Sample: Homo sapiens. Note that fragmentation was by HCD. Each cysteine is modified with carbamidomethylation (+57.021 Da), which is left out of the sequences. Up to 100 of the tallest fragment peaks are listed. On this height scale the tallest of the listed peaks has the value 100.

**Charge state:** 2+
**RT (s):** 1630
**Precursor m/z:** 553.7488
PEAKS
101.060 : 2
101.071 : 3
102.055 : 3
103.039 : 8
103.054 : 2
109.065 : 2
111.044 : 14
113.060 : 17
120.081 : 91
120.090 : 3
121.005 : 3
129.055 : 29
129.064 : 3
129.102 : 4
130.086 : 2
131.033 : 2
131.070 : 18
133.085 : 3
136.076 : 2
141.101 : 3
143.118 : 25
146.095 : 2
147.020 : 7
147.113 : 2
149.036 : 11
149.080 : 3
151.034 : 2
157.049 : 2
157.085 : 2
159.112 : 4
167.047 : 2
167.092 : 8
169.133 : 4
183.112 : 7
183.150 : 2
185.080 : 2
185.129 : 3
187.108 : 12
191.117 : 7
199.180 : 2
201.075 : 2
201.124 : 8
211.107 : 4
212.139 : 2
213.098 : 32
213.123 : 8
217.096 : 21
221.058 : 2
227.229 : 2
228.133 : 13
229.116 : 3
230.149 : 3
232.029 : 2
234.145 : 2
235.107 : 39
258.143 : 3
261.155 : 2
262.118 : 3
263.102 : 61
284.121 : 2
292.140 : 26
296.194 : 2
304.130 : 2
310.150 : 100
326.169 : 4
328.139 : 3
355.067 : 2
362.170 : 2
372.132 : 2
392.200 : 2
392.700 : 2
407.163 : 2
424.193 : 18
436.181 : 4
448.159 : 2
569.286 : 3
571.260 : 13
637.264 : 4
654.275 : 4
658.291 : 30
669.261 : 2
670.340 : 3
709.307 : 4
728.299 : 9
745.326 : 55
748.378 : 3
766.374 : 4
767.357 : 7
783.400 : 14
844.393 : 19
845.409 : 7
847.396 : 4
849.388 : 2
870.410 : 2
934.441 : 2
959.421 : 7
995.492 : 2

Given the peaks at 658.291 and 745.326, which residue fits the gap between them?
The difference is 87.035, which corresponds to serine (S), residue mass 87.032.

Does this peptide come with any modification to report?
No, nothing to report.

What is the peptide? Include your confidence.
FDVSSFNPHG (confidence 99%)

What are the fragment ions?
213.10 (y2); 310.15 (y3); 424.19 (y4); 571.26 (y5); 658.29 (y6); 745.33 (y7); 844.39 (y8); 959.42 (y9); 263.10 (b2); 362.17 (b3); 292.14 (y3-H2O); 407.16 (y4-NH3); 728.30 (y7-NH3); 235.11 (a2); 159.11 (VS-CO internal); 187.11 (VS internal); 262.12 (FN internal); 436.18 (SSFN internal); 120.08 (Imm-F)